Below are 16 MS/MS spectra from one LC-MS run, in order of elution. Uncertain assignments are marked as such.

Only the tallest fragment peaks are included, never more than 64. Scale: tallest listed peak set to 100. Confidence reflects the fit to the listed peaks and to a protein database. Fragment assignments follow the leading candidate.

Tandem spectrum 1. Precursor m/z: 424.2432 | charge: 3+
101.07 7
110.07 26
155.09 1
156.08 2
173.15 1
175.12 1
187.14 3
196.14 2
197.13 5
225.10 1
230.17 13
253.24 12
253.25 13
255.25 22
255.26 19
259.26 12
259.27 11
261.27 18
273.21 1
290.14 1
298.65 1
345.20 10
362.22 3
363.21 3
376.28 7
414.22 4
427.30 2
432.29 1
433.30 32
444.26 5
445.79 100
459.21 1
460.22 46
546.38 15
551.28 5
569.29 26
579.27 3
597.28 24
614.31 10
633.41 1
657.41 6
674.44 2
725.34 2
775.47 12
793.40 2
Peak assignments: 376.28 y1+ | 433.30 y2+ | 546.38 y3+ | 674.44 y4+ | 345.20 b1+ | 460.22 b2+ | 597.28 b3+ | 725.34 b4+ | 657.41 y4-NH3+ | 579.27 b3-H2O+ | 290.14 b3-H2O++ | 569.29 a3+ | 101.07 Q immonium | 110.07 H immonium | 230.17 whole tag
Possible identities:
1. [TMT6plex]-DN[Deamidated]HQLGK[TMT6plex], 0.99
Calculated mass: 1269.7083 Da

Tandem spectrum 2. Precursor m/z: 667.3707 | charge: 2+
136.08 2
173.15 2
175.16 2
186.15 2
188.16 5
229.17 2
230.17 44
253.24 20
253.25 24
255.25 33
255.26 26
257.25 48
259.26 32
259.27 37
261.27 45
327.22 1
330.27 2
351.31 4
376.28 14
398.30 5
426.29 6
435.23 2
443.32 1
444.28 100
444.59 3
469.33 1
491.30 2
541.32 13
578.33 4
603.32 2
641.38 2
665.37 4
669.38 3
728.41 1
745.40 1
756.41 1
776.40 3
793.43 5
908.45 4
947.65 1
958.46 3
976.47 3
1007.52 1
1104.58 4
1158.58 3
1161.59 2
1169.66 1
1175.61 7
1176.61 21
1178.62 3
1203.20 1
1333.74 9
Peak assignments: 376.28 y1+ | 491.30 y2+ | 578.33 y3+ | 665.37 y4+ | 793.43 y5+ | 908.45 y6+ | 1007.52 y7+ | 327.22 b1+ | 426.29 b2+ | 541.32 b3+ | 669.38 b4+ | 756.41 b5+ | 958.46 b7+ | 776.40 y5-NH3+ | 398.30 a2+ | 641.38 a4+ | 1333.74 precursor+ | 230.17 whole tag
Possible identities:
1. [TMT6plex]-PVDQSSDK[TMT6plex], 0.90
Calculated mass: 1332.7291 Da

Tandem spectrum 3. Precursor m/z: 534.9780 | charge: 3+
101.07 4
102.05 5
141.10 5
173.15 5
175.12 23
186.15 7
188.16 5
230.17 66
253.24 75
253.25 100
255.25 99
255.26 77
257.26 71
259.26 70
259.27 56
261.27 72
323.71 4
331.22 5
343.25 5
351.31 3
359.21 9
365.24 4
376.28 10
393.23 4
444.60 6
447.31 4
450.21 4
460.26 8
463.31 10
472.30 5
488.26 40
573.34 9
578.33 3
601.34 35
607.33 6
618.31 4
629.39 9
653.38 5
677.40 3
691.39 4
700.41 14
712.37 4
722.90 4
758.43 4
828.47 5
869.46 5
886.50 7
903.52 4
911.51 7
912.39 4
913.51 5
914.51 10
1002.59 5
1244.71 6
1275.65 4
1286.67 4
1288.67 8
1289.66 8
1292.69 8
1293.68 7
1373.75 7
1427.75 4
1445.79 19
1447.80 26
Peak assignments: 175.12 y1+ | 323.71 y3++ | 903.52 y5+ | 1002.59 y6+ | 1244.71 y8+ | 359.21 b1+ | 488.26 b2+ | 601.34 b3+ | 700.41 b4+ | 828.47 b5+ | 758.43 y4-NH3+ | 886.50 y5-NH3+ | 331.22 a1+ | 460.26 a2+ | 573.34 a3+ | 101.07 Q immonium | 102.05 E immonium | 230.17 whole tag
Possible identities:
1. [TMT6plex]-EELVQENK[TMT6plex]R, 0.99
Calculated mass: 1601.9143 Da

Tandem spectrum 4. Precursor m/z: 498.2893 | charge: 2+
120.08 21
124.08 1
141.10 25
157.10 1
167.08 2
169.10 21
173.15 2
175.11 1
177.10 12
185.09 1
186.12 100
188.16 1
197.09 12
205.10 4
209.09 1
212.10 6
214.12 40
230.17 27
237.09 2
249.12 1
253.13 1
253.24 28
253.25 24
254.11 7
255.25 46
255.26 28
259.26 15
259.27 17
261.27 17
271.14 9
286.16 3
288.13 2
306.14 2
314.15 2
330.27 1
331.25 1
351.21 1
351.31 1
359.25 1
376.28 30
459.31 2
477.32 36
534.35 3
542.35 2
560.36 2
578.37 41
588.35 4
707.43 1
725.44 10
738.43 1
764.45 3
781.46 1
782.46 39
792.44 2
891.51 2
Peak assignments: 376.28 y1+ | 477.32 y2+ | 578.37 y3+ | 725.44 y4+ | 782.46 y5+ | 214.12 b2+ | 271.14 b3+ | 359.25 y1-NH3+ | 459.31 y2-H2O+ | 560.36 y3-H2O+ | 707.43 y4-H2O+ | 764.45 y5-H2O+ | 197.09 b2-NH3+ | 253.13 b3-H2O+ | 254.11 b3-NH3+ | 186.12 a2+ | 157.10 internal VG | 177.10 internal GF-CO | 205.10 internal GF | 249.12 internal FT | 288.13 internal GFT-H2O | 306.14 internal GFT | 120.08 F immonium | 230.17 whole tag
Possible identities:
1. NVGFTTK[TMT6plex], 0.99
Calculated mass: 994.5650 Da

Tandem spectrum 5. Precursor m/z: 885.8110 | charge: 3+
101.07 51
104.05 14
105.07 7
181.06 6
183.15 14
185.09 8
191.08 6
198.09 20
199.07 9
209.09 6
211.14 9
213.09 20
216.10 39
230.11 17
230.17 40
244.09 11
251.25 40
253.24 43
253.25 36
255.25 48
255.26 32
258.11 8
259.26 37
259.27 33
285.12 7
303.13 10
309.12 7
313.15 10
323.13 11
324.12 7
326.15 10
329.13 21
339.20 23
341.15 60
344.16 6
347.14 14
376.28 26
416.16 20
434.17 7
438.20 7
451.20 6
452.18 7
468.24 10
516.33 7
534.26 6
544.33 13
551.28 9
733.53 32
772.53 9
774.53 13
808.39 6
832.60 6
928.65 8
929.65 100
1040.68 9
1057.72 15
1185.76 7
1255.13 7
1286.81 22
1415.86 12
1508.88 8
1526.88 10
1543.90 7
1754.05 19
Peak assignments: 376.28 y1+ | 733.53 y2+ | 832.60 y3+ | 929.65 y4+ | 1057.72 y5+ | 1185.76 y6+ | 1286.81 y7+ | 1415.86 y8+ | 1543.90 y9+ | 1754.05 y11+ | 347.14 b3+ | 434.17 b4+ | 1040.68 y5-NH3+ | 1526.88 y9-NH3+ | 329.13 b3-H2O+ | 416.16 b4-H2O+ | 191.08 a2+ | 285.12 internal SQS-H2O | 303.13 internal SQS | 313.15 internal SQP | 326.15 internal QSQ-H2O | 339.20 internal QPL | 341.15 internal QPD | 344.16 internal QSQ | 438.20 internal PDQP | 468.24 internal PLQE | 551.28 internal PDQPL | 101.07 Q immonium | 104.05 M immonium | 230.17 whole tag
Possible identities:
1. MSQSQPDQPLQETQQPVK[TMT6plex]K[TMT6plex], 0.99
Calculated mass: 2654.4103 Da

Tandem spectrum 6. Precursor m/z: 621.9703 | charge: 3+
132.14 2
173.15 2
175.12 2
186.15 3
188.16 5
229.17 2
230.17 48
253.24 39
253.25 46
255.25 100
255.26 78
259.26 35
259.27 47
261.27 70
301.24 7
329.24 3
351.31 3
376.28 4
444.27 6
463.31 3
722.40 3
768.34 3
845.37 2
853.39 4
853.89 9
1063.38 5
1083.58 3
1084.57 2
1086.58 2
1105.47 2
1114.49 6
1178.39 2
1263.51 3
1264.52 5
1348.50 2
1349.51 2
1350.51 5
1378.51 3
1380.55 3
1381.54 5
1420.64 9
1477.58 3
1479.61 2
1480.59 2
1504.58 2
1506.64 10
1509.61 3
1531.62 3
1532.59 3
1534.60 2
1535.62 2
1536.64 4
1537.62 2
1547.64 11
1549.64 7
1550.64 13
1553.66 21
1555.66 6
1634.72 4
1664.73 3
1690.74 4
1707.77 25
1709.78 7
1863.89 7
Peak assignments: none
Possible identities: no peptide assigned

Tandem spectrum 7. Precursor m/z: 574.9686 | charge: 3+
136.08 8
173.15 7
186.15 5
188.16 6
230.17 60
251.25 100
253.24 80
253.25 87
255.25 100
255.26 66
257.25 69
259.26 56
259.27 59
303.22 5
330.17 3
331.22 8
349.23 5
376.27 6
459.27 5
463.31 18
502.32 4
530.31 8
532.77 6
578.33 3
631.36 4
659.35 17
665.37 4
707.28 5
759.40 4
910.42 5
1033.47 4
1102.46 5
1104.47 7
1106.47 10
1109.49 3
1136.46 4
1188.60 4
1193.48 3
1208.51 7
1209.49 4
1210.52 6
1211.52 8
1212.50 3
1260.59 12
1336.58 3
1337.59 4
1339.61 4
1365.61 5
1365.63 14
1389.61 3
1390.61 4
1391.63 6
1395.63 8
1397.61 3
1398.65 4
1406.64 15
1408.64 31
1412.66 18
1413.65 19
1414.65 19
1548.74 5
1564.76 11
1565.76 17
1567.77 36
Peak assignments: none
Possible identities: unassigned

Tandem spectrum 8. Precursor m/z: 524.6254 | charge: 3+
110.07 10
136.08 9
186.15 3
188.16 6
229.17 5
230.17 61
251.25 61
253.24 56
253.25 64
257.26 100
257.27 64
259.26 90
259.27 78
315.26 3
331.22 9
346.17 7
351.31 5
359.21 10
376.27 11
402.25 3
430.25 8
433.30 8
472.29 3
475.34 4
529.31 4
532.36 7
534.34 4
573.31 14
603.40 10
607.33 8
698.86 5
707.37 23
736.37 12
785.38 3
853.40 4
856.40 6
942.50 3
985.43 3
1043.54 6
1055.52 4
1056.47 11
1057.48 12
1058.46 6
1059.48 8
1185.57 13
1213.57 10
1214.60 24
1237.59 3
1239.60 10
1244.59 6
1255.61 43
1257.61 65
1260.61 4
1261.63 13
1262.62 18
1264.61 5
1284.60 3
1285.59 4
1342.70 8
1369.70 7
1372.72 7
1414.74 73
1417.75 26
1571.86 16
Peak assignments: 376.27 y1+ | 433.30 y2+ | 534.34 y3+ | 942.50 y7+ | 1043.54 y8+ | 607.33 y10++ | 359.21 b1+ | 430.25 b2+ | 529.31 b3+ | 331.22 a1+ | 402.25 a2+ | 1571.86 precursor+ | 230.17 whole tag
Possible identities:
1. [TMT6plex]-EAVTSGLETGK[TMT6plex], carrying a sodium ion in place of a proton (+21.982 Da) at an undetermined site, 0.35

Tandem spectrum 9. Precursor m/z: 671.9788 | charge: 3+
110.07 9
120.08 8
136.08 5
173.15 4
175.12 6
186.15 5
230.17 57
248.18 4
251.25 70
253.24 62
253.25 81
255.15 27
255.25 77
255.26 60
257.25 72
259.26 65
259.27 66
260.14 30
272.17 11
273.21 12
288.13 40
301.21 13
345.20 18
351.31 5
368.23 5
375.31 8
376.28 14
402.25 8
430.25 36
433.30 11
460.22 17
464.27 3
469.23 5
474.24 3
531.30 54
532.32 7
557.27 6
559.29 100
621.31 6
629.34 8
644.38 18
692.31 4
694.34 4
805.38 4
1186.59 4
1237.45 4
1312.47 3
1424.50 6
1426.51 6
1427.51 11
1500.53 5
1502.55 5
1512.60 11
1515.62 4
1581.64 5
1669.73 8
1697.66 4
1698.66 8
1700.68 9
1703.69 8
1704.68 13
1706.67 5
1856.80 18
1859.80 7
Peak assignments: none
Possible identities: none found

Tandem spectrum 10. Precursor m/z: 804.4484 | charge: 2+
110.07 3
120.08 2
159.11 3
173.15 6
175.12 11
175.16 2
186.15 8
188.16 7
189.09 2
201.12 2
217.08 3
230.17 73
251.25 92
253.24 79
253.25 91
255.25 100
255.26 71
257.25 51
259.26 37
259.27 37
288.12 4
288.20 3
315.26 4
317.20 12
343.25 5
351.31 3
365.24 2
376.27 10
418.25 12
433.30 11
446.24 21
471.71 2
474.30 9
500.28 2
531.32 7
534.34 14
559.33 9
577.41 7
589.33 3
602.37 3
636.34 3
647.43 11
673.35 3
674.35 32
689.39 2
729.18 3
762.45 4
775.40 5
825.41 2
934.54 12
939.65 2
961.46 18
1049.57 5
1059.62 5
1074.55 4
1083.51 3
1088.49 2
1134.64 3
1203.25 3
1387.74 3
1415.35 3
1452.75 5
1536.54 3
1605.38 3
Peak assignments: 376.27 y1+ | 433.30 y2+ | 534.34 y3+ | 647.43 y4+ | 762.45 y5+ | 934.54 y7+ | 1049.57 y8+ | 317.20 b1+ | 446.24 b2+ | 559.33 b3+ | 674.35 b4+ | 775.40 b5+ | 961.46 b7+ | 1074.55 b8+ | 418.25 a2+ | 230.17 whole tag
Possible identities:
1. [TMT6plex]-SELN[Deamidated]TADITGK[TMT6plex], 0.99
Calculated mass: 1606.8820 Da

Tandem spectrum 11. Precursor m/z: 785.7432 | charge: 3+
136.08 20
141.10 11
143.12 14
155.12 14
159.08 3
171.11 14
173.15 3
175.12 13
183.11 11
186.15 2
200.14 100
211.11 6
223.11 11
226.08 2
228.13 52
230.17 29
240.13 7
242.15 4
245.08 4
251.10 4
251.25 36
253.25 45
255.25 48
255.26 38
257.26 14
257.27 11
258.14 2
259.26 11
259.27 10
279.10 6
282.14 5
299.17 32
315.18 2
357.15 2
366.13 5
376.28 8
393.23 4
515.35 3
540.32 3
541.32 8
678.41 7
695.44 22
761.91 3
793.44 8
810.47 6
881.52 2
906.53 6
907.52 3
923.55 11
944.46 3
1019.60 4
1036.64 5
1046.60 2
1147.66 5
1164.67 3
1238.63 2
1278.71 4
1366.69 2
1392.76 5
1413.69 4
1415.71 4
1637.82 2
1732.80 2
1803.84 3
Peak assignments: 175.12 y1+ | 695.44 y3+ | 810.47 y4+ | 923.55 y5+ | 1036.64 y6+ | 228.13 b2+ | 299.17 b3+ | 515.35 y2-NH3+ | 678.41 y3-NH3+ | 793.44 y4-NH3+ | 906.53 y5-NH3+ | 1147.66 y7-NH3+ | 211.11 b2-NH3+ | 282.14 b3-NH3+ | 200.14 a2+ | 143.12 internal AV-CO | 159.08 internal AS | 171.11 internal AV | 223.11 internal SY-CO | 240.13 internal VAS-H2O | 242.15 internal QI | 245.08 internal DE | 251.10 internal SY | 258.14 internal VAS | 279.10 internal YD | 357.15 internal NNQ | 366.13 internal SYD | 136.08 Y immonium | 230.17 whole tag
Possible identities:
1. NIAVASYDENNQILDYK[TMT6plex]R, 0.99
Calculated mass: 2354.2069 Da

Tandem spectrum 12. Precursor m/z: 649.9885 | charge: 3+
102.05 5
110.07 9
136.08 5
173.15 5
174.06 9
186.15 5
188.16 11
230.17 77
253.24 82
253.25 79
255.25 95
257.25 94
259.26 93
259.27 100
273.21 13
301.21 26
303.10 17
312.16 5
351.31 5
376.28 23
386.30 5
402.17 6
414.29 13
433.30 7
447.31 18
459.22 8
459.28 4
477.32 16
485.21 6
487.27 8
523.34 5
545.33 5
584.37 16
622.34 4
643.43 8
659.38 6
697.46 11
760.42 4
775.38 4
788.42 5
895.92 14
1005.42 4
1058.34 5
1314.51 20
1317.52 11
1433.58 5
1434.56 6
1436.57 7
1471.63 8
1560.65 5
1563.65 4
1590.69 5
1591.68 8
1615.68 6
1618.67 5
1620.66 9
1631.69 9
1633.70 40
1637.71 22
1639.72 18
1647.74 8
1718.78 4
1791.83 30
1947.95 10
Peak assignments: 376.28 y1+ | 477.32 y2+ | 1647.74 y12+ | 301.21 b1+ | 414.29 b2+ | 545.33 b3+ | 659.38 b4+ | 788.42 b5+ | 1471.63 b11+ | 273.21 a1+ | 386.30 a2+ | 760.42 a5+ | 1947.95 precursor+ | 102.05 E immonium | 230.17 whole tag
Possible identities:
1. [TMT6plex]-AIMNEMENTADTK[TMT6plex] and a sodium ion in place of a proton (+21.982 Da), position not fixed by the fragments, 0.40

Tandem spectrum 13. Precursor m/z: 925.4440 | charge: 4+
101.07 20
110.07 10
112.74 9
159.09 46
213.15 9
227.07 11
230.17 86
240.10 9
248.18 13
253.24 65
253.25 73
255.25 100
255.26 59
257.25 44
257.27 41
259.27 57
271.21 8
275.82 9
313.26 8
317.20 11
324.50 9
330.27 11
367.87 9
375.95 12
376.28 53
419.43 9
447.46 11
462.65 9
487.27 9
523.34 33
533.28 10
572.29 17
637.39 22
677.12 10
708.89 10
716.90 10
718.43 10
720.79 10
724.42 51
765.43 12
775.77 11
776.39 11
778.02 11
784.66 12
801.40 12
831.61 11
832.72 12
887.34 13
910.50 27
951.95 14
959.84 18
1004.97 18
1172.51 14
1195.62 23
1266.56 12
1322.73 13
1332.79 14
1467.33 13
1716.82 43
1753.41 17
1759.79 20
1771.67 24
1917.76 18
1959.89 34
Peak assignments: 376.28 y1+ | 523.34 y2+ | 637.39 y3+ | 724.42 y4+ | 910.50 y5+ | 1195.62 y8+ | 317.20 b1+ | 533.28 b3+ | 572.29 b8++ | 1716.82 b13+ | 1959.89 b15+ | 801.40 b5-NH3+ | 101.07 Q immonium | 159.09 W immonium | 230.17 whole tag
Possible identities:
1. [TMT6plex]-SSEERPLDQTSQEQDQSNSQN[Deamidated]GIWSNFK[TMT6plex], 0.85
Calculated mass: 3697.7498 Da

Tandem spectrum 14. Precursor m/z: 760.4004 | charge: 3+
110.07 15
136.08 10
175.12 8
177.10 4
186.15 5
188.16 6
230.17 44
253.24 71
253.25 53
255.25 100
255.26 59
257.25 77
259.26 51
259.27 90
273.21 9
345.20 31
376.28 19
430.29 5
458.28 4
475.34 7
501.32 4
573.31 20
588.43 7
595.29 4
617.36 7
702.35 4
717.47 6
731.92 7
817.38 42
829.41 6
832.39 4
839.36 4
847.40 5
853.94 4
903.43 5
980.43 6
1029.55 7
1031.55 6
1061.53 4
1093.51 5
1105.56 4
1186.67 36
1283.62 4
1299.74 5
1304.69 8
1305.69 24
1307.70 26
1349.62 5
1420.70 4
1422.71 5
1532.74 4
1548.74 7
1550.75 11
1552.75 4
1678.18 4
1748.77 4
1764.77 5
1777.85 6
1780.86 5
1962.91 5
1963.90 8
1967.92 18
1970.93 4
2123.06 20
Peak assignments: 376.28 y1+ | 475.34 y2+ | 588.43 y3+ | 1186.67 y8+ | 1299.74 y9+ | 731.92 y10++ | 853.94 y12++ | 345.20 b1+ | 458.28 b2+ | 573.31 b3+ | 702.35 b4+ | 817.38 b5+ | 980.43 b6+ | 1093.51 b7+ | 430.29 a2+ | 110.07 H immonium | 136.08 Y immonium | 230.17 whole tag
Possible identities:
1. [TMT6plex]-DIDEDYLPVNHELVK[TMT6plex] + a sodium ion in place of a proton (+21.982 Da) (site open), 0.90

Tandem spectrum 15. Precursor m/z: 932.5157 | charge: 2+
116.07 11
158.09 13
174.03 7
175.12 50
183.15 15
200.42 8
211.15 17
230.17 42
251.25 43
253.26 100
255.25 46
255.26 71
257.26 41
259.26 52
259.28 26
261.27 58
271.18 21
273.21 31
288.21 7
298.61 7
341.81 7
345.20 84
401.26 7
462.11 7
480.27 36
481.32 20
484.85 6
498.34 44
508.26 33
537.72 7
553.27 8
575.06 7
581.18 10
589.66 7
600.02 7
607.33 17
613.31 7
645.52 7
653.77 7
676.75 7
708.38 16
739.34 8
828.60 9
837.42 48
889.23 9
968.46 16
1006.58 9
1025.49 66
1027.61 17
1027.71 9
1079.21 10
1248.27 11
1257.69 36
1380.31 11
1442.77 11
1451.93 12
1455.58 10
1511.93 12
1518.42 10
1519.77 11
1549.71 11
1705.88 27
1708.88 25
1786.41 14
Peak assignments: 175.12 y1+ | 288.21 y2+ | 498.34 y4+ | 1027.61 y9+ | 1257.69 y11+ | 345.20 b1+ | 508.26 b2+ | 607.33 b3+ | 708.38 b4+ | 837.42 b5+ | 968.46 b6+ | 1025.49 b7+ | 158.09 y1-NH3+ | 271.18 y2-NH3+ | 481.32 y4-NH3+ | 480.27 a2+ | 230.17 whole tag
Possible identities:
1. [TMT6plex]-DYVTEMGIVEPLLR, 0.90
Calculated mass: 1863.0015 Da

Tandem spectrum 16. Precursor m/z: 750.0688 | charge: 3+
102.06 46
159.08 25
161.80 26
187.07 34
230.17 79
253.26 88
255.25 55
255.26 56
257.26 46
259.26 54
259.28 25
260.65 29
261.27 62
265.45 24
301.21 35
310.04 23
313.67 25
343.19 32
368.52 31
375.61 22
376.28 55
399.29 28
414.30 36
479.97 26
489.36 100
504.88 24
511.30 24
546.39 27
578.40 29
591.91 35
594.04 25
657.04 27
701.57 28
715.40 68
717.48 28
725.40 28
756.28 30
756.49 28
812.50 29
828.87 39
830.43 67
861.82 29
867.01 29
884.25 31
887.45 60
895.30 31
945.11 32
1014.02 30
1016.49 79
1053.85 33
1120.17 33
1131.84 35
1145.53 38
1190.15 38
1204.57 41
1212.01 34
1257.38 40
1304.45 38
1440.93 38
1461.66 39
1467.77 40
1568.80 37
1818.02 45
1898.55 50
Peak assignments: 376.28 y1+ | 489.36 y2+ | 717.48 y4+ | 301.21 b1+ | 414.30 b2+ | 715.40 b4+ | 830.43 b5+ | 887.45 b6+ | 1016.49 b7+ | 1145.53 b8+ | 102.06 E immonium | 230.17 whole tag
Possible identities:
1. [TMT6plex]-AIWDDGEESLGEEVLK[TMT6plex], 0.90
Calculated mass: 2247.1676 Da

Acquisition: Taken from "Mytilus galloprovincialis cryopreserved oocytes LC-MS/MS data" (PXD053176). Organism: Mytilus galloprovincialis. The proteins had been digested by trypsin. The instrument in this experiment was LTQ Orbitrap Elite.